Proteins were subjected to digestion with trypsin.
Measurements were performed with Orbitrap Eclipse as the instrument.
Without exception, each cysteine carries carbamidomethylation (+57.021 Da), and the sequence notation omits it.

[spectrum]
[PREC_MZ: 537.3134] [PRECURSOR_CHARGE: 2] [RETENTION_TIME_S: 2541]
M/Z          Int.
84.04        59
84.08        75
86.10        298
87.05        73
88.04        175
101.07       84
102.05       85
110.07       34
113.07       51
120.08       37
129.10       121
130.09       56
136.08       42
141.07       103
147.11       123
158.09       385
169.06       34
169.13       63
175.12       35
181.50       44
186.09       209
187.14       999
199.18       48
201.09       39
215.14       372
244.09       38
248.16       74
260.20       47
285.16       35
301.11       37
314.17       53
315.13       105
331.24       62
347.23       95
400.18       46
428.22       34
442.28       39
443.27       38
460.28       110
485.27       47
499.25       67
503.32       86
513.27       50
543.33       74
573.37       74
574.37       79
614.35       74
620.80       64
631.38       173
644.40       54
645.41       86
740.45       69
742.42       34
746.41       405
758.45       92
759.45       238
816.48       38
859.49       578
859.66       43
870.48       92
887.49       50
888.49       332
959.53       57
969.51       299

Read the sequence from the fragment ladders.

The neutral mass calculated from the precursor m/z 537.3134 and charge 2+ is 1072.612 Da.

y series (read from the C-terminus; start 19.018, water plus a proton):
y1 147.11: +128.09 = K
y2 248.16: +101.05 = T
y3 347.23: +99.07 = V
y 503.32: +156.09 = a gap that may be R, or G + V (this step gives no order)
y 631.38: +128.06 = Q
y 746.41: +115.03 = D
y 859.49: +113.08 = L/I
From the final y ion to the full peptide (MH+): 214.13 = a gap that may be L/I + T (this step gives no order)

Together the steps give (214.13 Da)LDQ(156.09 Da)VTK, with each open stretch written as its mass. L = Leu or Ile.

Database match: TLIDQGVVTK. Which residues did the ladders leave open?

214.13: TL, 214.132 by calculation
156.09: GV, 156.090 by calculation
The peptide's calculated mass is 1072.613 Da.

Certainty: 99%
Ions assigned:
- 84.04: immonium Q-NH3
- 84.08: immonium K-NH3
- 86.10: immonium L/I
- 88.04: immonium D
- 101.07: immonium Q
- 129.10: y1-H2O
- 130.09: y1-NH3
- 147.11: y1
- 158.09: int QG-CO
- 186.09: int QG
- 187.14: a2
- 215.14: b2
- 244.09: int DQ
- 248.16: y2
- 285.16: int QGV
- 301.11: int DQG
- 347.23: y3
- 503.32: y5
- 614.35: y6-NH3
- 631.38: y6
- 746.41: y7
- 859.49: y8